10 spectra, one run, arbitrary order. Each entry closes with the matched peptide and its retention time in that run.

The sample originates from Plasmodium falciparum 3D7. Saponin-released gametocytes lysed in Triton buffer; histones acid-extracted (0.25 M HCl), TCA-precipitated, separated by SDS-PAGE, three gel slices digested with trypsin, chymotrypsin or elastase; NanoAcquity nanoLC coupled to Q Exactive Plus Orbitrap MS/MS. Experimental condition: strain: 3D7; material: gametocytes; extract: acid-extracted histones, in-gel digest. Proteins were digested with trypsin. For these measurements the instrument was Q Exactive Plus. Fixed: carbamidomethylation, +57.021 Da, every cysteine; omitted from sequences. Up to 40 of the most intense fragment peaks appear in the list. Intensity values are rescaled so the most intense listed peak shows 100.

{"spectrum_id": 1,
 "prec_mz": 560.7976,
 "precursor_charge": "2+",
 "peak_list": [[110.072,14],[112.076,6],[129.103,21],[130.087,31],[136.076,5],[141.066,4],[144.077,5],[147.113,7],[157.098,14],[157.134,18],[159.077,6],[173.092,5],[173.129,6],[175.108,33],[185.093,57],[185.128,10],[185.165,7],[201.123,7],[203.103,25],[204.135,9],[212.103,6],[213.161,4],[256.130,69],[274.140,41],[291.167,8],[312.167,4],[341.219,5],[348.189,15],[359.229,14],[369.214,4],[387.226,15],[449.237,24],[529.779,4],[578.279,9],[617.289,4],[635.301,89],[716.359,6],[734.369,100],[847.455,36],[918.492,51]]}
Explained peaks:
m/z 147.11: y1 +K
m/z 204.14: y2 +G
m/z 291.17: y3 +S
m/z 348.19: y4 +G
m/z 449.24: y5 +T
m/z 578.28: y6 +E
m/z 635.30: y7 +G
m/z 734.37: y8 +V
m/z 847.46: y9 +I
m/z 918.49: y10 +A
m/z 203.10: b2 +TT
m/z 274.14: b3 +A
m/z 387.23: b4 +I
m/z 129.10: y1-H2O
m/z 130.09: y1-NH3
m/z 617.29: y7-H2O
m/z 716.36: y8-H2O
m/z 185.09: b2-H2O
m/z 256.13: b3-H2O
m/z 369.21: b4-H2O
m/z 175.11: a2
m/z 359.23: a4
m/z 141.07: internal-TG-H2O
m/z 157.10: internal-VG
m/z 157.13: internal-AI-CO
m/z 159.08: internal-TG
m/z 173.09: internal-TA
m/z 185.13: internal-AI
m/z 185.17: internal-IV-CO
m/z 213.16: internal-IV
m/z 341.22: internal-AIVG
Suggested sequence: TTAIVGETGSGK (0.99)
tR = 10.3 min

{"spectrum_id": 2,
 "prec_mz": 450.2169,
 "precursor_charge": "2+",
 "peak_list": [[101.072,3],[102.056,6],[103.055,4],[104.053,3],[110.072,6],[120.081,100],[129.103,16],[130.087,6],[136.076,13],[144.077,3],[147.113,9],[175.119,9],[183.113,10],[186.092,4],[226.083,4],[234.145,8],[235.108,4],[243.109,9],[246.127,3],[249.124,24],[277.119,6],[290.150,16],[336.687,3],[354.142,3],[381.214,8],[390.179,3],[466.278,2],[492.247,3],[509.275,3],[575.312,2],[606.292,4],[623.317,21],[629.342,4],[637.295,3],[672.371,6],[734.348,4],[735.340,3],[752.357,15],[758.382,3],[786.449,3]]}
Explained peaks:
m/z 147.11: y1 +K
m/z 234.15: y2 +S
m/z 381.21: y3 +F
m/z 509.28: y4 +Q
m/z 623.32: y5 +N
m/z 752.36: y6 +E
m/z 277.12: b2 +FE
m/z 129.10: y1-H2O
m/z 130.09: y1-NH3
m/z 492.25: y4-NH3
m/z 606.29: y5-NH3
m/z 734.35: y6-H2O
m/z 249.12: a2
m/z 235.11: internal-FS
m/z 243.11: internal-NQ
m/z 390.18: internal-NQF
m/z 101.07: Imm-Q
m/z 102.06: Imm-E
m/z 120.08: Imm-F
Suggested sequence: FENQFSK (0.99)
tR = 11.7 min

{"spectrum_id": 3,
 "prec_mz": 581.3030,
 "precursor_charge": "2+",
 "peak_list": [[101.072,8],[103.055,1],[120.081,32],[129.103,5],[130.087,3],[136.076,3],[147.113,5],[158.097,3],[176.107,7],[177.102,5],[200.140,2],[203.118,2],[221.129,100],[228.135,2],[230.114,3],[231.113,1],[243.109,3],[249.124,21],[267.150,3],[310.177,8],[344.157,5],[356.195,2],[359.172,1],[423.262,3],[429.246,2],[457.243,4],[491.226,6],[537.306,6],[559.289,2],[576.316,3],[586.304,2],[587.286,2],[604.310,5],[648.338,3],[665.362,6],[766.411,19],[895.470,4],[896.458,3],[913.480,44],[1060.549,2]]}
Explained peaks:
m/z 147.11: y1 +K
m/z 310.18: y2 +Y
m/z 423.26: y3 +I
m/z 537.31: y4 +N
m/z 665.36: y5 +Q
m/z 766.41: y6 +T
m/z 913.48: y7 +F
m/z 457.24: y7++
m/z 1060.55: y8 +F
m/z 249.12: b2 +TF
m/z 129.10: y1-H2O
m/z 130.09: y1-NH3
m/z 648.34: y5-NH3
m/z 895.47: y7-H2O
m/z 896.46: y7-NH3
m/z 231.11: b2-H2O
m/z 221.13: a2
m/z 200.14: internal-NI-CO
m/z 228.14: internal-NI
m/z 230.11: internal-TQ
m/z 243.11: internal-QN
m/z 344.16: internal-TQN
m/z 356.20: internal-QNI
m/z 491.23: internal-FTQN
m/z 101.07: Imm-Q
m/z 120.08: Imm-F
m/z 136.08: Imm-Y
Suggested sequence: TFFTQNIYK (0.99)
tR = 20.1 min

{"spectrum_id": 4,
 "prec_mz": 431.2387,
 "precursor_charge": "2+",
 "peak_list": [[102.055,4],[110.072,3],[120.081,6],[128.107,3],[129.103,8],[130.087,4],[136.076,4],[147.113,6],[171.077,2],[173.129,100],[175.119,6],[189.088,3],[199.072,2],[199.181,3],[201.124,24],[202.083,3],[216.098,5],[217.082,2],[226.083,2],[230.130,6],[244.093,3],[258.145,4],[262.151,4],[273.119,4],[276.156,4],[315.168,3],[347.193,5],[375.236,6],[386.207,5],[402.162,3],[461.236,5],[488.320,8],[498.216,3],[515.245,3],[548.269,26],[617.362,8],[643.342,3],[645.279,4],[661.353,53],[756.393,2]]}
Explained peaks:
m/z 147.11: y1 +K
m/z 276.16: y2 +E
m/z 347.19: y3 +A
m/z 461.24: y4 +N
m/z 548.27: y5 +S
m/z 661.35: y6 +L
m/z 201.12: b2 +SL
m/z 129.10: y1-H2O
m/z 130.09: y1-NH3
m/z 258.15: y2-H2O
m/z 643.34: y6-H2O
m/z 173.13: a2
m/z 202.08: internal-SN
m/z 273.12: internal-SNA
m/z 315.17: internal-LSN
m/z 402.16: internal-SNAE
m/z 102.06: Imm-E
Suggested sequence: SLLSNAEK (0.99)
tR = 12.2 min

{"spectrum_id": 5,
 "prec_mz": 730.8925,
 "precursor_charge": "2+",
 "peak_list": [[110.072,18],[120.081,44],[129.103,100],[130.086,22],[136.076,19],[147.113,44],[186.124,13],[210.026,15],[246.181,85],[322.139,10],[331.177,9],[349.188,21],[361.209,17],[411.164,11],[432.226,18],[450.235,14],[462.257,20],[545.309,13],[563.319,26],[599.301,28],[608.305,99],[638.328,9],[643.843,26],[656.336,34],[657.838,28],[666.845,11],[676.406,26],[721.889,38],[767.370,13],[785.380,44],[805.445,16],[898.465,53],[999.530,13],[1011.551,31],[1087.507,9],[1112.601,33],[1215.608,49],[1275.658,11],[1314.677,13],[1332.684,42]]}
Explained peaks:
m/z 147.11: y1 +K
m/z 246.18: y2 +V
m/z 361.21: y3 +D
m/z 462.26: y4 +T
m/z 656.34: y6 +GH
m/z 785.38: y7 +E
m/z 898.47: y8 +I
m/z 1011.55: y9 +L
m/z 1112.60: y10 +T
m/z 1275.66: y11 +Y
m/z 638.33: y11++
m/z 1332.68: y12 +G
m/z 666.85: y12++
m/z 186.12: b2 +KG
m/z 349.19: b3 +Y
m/z 450.24: b4 +T
m/z 563.32: b5 +L
m/z 676.41: b6 +I
m/z 805.45: b7 +E
m/z 999.53: b9 +GH
m/z 1215.61: b11 +TD
m/z 608.31: b11++
m/z 1314.68: b12 +V
m/z 657.84: b12++
m/z 129.10: y1-H2O
m/z 130.09: y1-NH3
m/z 767.37: y7-H2O
m/z 331.18: b3-H2O
m/z 432.23: b4-H2O
m/z 545.31: b5-H2O
m/z 599.30: b11-H2O++
m/z 721.89: precursor-H2O++
m/z 322.14: internal-GYT
m/z 411.16: internal-GHTD
m/z 110.07: Imm-H
m/z 136.08: Imm-Y
Suggested sequence: KGYTLIEGHTDVK (0.99)
tR = 12.1 min

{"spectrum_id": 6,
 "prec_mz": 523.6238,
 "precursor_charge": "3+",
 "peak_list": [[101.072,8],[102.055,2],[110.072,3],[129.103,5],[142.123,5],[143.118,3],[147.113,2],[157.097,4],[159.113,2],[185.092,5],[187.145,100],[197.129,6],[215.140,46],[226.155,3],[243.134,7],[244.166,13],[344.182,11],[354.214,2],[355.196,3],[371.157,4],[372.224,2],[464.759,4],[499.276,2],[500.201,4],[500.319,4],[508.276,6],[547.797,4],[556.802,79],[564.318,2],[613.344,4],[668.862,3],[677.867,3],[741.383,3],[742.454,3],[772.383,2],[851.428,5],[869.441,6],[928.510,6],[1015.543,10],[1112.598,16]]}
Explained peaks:
m/z 147.11: y1 +K
m/z 244.17: y2 +P
m/z 372.22: y3 +Q
m/z 500.32: y4 +K
m/z 742.45: y6 +EI
m/z 928.51: y8 +GE
m/z 464.76: y8++
m/z 1015.54: y9 +S
m/z 508.28: y9++
m/z 1112.60: y10 +P
m/z 556.80: y10++
m/z 613.34: y11++ +I
m/z 677.87: y12++ +E
m/z 215.14: b2 +TI
m/z 344.18: b3 +E
m/z 129.10: y1-H2O
m/z 226.16: y2-H2O
m/z 354.21: y3-H2O
m/z 355.20: y3-NH3
m/z 547.80: y10-H2O++
m/z 668.86: y12-H2O++
m/z 197.13: b2-H2O
m/z 187.15: a2
m/z 157.10: internal-PS-CO
m/z 185.09: internal-PS
m/z 243.13: internal-IE
m/z 371.16: internal-PSGE
m/z 500.20: internal-PSGEE
m/z 101.07: Imm-Q
m/z 102.06: Imm-E
Suggested sequence: TIEIPSGEEIKQPK (0.99)
tR = 16.4 min

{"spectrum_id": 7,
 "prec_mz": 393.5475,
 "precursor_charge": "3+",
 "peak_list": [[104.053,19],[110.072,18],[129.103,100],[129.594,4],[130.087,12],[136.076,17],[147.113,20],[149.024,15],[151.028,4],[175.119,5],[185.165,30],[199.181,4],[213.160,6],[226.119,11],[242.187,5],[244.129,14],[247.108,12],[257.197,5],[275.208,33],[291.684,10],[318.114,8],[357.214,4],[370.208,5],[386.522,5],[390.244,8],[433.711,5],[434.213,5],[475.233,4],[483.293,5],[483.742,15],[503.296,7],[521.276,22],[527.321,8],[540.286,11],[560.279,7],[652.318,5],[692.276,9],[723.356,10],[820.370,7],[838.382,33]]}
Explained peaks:
m/z 147.11: y1 +K
m/z 275.21: y2 +K
m/z 521.28: y4 +MD
m/z 652.32: y5 +M
m/z 723.36: y6 +A
m/z 838.38: y7 +D
m/z 483.74: y8++ +K
m/z 540.29: y9++ +L
m/z 213.16: b2 +VL
m/z 527.32: b5 +KDA
m/z 129.10: y1-H2O
m/z 130.09: y1-NH3
m/z 257.20: y2-H2O
m/z 129.59: y2-NH3++
m/z 820.37: y7-H2O
m/z 475.23: y8-NH3++
m/z 185.17: a2
m/z 242.19: internal-LK
m/z 244.13: internal-KD
m/z 318.11: internal-DAM
m/z 357.21: internal-LKD
m/z 104.05: Imm-M
Suggested sequence: VLKDAMMDKK (0.99)
tR = 8.2 min

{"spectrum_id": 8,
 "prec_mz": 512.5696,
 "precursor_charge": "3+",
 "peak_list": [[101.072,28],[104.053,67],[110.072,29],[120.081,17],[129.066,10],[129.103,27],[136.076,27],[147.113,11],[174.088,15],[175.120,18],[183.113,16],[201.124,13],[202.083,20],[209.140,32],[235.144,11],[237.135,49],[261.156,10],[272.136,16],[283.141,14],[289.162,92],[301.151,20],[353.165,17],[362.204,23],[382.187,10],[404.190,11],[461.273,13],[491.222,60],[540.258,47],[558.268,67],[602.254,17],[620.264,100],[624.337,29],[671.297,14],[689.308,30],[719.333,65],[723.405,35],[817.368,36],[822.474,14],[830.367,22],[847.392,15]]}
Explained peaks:
m/z 175.12: y1 +R
m/z 289.16: y2 +N
m/z 404.19: y3 +D
m/z 491.22: y4 +S
m/z 620.26: y5 +E
m/z 719.33: y6 +V
m/z 847.39: y7 +Q
m/z 237.14: b2 +HV
m/z 558.27: b5 +YGT
m/z 689.31: b6 +M
m/z 817.37: b7 +Q
m/z 272.14: y2-NH3
m/z 602.25: y5-H2O
m/z 830.37: y7-NH3
m/z 382.19: b3-H2O
m/z 540.26: b5-H2O
m/z 671.30: b6-H2O
m/z 209.14: a2
m/z 101.07: Imm-Q
m/z 104.05: Imm-M
m/z 110.07: Imm-H
m/z 136.08: Imm-Y
Suggested sequence: HVYGTMQVESDNR (0.99)
tR = 11.5 min

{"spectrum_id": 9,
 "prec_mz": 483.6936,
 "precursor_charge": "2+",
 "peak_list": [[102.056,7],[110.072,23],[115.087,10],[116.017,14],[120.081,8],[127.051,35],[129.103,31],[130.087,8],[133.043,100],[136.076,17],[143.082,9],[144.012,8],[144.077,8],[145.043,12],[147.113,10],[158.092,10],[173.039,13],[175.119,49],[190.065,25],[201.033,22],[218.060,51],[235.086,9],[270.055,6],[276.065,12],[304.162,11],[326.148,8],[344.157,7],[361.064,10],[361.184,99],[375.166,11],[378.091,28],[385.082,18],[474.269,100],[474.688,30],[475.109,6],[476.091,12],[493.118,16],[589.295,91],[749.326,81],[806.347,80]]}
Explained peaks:
m/z 175.12: y1 +R
m/z 304.16: y2 +E
m/z 361.18: y3 +G
m/z 474.27: y4 +L
m/z 589.30: y5 +D
m/z 749.33: y6 +C
m/z 375.17: y6++
m/z 806.35: y7 +G
m/z 218.06: b2 +CG
m/z 378.09: b3 +C
m/z 493.12: b4 +D
m/z 158.09: y1-NH3
m/z 344.16: y3-NH3
m/z 475.11: b4-H2O
m/z 133.04: a1
m/z 190.07: a2
m/z 474.69: precursor-H2O++
m/z 276.07: internal-CD
m/z 102.06: Imm-E
Suggested sequence: CGCDLGER (0.99)
tR = 8.7 min

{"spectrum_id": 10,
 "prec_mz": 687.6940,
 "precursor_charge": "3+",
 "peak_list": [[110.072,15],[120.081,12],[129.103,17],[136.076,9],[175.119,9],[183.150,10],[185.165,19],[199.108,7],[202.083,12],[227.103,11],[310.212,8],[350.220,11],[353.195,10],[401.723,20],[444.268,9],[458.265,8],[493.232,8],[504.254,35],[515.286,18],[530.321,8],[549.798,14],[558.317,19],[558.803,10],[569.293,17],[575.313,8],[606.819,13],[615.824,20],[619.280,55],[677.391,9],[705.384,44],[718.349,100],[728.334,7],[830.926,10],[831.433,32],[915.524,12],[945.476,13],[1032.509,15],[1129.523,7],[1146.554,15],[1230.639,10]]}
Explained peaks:
m/z 175.12: y1 +R
m/z 504.25: y4 +NNT
m/z 619.28: y5 +D
m/z 718.35: y6 +V
m/z 831.43: y7 +I
m/z 945.48: y8 +N
m/z 1032.51: y9 +S
m/z 1146.55: y10 +N
m/z 350.22: b3 +LVH
m/z 558.32: b5 +AH
m/z 705.38: b6 +F
m/z 353.20: b6++
m/z 401.72: b7++ +P
m/z 915.52: b8 +I
m/z 458.27: b8++
m/z 515.29: b9++ +N
m/z 558.80: b10++ +S
m/z 1230.64: b11 +N
m/z 615.82: b11++
m/z 1129.52: y10-NH3
m/z 549.80: b10-H2O++
m/z 606.82: b11-H2O++
m/z 185.17: a2
m/z 530.32: a5
m/z 677.39: a6
m/z 202.08: internal-NS
m/z 493.23: internal-HAHF
m/z 110.07: Imm-H
m/z 120.08: Imm-F
Suggested sequence: LVHAHFPINSNIVDNNTR (0.99)
tR = 17.0 min